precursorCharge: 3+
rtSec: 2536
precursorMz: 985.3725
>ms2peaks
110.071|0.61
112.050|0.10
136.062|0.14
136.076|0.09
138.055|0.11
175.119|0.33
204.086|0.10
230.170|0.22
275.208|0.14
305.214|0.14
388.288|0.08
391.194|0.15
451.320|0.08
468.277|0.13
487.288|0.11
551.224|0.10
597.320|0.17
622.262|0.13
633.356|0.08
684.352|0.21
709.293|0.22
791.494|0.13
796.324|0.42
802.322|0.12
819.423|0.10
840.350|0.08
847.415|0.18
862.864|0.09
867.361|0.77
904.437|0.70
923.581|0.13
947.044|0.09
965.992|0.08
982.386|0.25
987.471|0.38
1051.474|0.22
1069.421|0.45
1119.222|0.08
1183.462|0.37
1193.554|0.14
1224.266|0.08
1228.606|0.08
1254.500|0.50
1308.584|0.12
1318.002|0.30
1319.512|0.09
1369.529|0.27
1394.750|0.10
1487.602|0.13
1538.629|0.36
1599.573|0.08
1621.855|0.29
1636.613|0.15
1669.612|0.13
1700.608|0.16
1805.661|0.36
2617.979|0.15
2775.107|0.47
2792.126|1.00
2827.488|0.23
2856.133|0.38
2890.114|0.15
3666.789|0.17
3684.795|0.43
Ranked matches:
1. [TMTpro]-YESYGM[Oxidation]HS[Phospho]DDDANSDASSAC[Carbamidomethyl]SER (prob. 99%)
PTMs: a TMTpro tag on the N-terminus, oxidation on M6, phosphorylation on S8 and carbamidomethylation on C20; Theoretical neutral mass: 2953.0976 Da; Precursor mass error: -0.7 ppm; Bond coverage: 19 of 22; Residues the ladder does not order: H7-S8, S21-E22
Peak annotations: 110.071 [Imm-H], 136.076 [Imm-Y], 175.119 [y1], 305.214 [whole tag], 391.194 [y3], 468.277 [b1], 551.224 [y4], 597.320 [b2], 622.262 [y5], 684.352 [b3], 709.293 [y6], 796.324 [y7], 819.423 [a4], 847.415 [b4], 867.361 [y8], 904.437 [b5], 982.386 [y9], 987.471 [b6-CH4SO], 1051.474 [b6], 1069.421 [y10], 1183.462 [y11], 1254.500 [y12], 1369.529 [y13], 1487.602 [b10-H3PO4], 1599.573 [y15], 1636.613 [b11-CH4SO], 1700.608 [b11], 1805.661 [y17-H3PO4]

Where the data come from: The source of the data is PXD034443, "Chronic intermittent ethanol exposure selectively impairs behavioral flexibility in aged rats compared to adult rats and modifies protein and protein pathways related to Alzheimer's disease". Species sampled: Rattus norvegicus. Conditions of this sample: material: hippocampus; time: young adult (8 weeks old at start); extract: phosphopeptide enrichment; tmt mix: ethanol gavage and water gavage rats; fraction: 3. Peptides were generated by digestion with trypsin. Measurements were performed with Q Exactive HF as the instrument.